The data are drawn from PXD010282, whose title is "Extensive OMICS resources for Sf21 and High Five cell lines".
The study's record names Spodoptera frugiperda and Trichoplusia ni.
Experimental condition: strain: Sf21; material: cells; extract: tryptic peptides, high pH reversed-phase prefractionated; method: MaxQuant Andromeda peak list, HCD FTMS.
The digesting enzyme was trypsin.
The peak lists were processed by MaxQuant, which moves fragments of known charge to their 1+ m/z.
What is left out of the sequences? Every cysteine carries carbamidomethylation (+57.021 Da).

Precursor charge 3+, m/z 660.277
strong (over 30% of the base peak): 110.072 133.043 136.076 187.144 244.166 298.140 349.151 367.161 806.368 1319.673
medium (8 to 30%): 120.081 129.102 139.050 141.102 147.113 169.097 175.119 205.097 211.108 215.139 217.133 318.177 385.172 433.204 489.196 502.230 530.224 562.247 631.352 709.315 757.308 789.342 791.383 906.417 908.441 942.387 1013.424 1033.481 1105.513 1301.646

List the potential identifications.
1) APAYHQCANCPFEDNGK (confidence 99%)

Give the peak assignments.
147.113 = y1 | 318.177 = y3 | 433.204 = y4 | 562.247 = y5 | 709.315 = y6 | 806.368 = y7 | 169.097 = b2 | 1013.424 = b9 | 129.102 = y1-H2O | 789.342 = y7-NH3 | 141.102 = a2 | 489.196 = internal PFED | 757.308 = internal PAYHQC | 110.072 = immonium H | 120.081 = immonium F | 133.043 = immonium C(cam) | 136.076 = immonium Y

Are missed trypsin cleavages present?
There are none.

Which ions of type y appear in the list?
y1, y3, y4, y5, y6 and y7.

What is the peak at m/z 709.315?
The signal at m/z 709.315 is annotated y6: the last 6 residues (FEDNGK), charge 1+.

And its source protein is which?
MOG interacting and ectopic P-granules protein 1 (LOC118267516, A0A9R0D267, Spodoptera frugiperda), residues 711 to 727; number of other genes with the same peptide: 2.